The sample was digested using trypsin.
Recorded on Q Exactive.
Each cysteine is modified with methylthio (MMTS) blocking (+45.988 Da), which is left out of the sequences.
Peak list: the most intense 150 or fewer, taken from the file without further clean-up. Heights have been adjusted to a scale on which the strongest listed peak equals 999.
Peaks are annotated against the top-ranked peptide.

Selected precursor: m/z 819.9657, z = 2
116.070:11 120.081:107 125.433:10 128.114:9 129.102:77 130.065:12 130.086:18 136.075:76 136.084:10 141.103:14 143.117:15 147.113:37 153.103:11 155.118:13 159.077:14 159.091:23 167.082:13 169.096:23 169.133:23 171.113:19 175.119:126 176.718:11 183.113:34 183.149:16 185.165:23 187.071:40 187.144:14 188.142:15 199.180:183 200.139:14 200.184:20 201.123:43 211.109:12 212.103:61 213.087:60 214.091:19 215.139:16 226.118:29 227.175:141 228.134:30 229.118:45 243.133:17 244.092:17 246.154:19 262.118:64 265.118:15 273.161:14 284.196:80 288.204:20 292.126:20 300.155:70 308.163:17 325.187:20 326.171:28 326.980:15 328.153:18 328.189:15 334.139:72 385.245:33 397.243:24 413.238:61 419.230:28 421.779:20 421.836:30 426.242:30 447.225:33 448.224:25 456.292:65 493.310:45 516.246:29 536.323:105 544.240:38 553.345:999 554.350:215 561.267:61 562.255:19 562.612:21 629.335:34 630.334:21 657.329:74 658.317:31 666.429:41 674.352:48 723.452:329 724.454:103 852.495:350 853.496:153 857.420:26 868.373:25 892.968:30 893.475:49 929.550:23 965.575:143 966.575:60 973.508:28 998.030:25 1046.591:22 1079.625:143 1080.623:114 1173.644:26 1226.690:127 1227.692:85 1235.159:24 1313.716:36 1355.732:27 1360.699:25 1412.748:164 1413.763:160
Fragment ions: y1+ at 175.119 | y2+ at 288.204 | y4+ at 456.292 | y5+ at 553.345 | y6+ at 666.429 | y7+ at 723.452 | y8+ at 852.495 | y9+ at 965.575 | y10+ at 1079.625 | y11+ at 1226.690 | y12+ at 1355.732 | y13+ at 1412.748 | b2+ at 227.175 | b3+ at 284.196 | b4+ at 413.238 | b6+ at 674.352 | b9+ at 973.508 | y5-NH3+ at 536.323 | b6-NH3+ at 657.329 | a2+ at 199.180 | a4+ at 385.245 | int. PA-CO at 141.103 | int. LG-CO at 143.117 | int. GE-CO at 159.077 | int. PA at 169.096 | int. LG at 171.113 | int. GE at 187.071 | int. NL-CO at 200.139 | int. LE-CO at 215.139 | int. NL at 228.134 | int. LE at 243.133 | int. FN at 262.118 | int. LGE at 300.155 | int. GEF at 334.139 | int. LGEF at 447.225 | imm. F at 120.081 | a2+ isotope at 200.184 | y5+ isotope at 554.350 | y7+ isotope at 724.454 | y8+ isotope at 853.496 | y9+ isotope at 966.575 | y10+ isotope at 1080.623 | y11+ isotope at 1227.692 | y13+ isotope at 1413.763
Sequence: ILGEFNLEGIPPALR
ID confidence: near certain, 99%
PTMs: none | Chemical formula: C76H123N19O21 | Calculated mass: 1637.9141 Da | Precursor error: +1.7 ppm | Matched intensity: 74% | Bonds covered: 12 of 14 | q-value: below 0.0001 | Order not shown by the fragments: P12-A13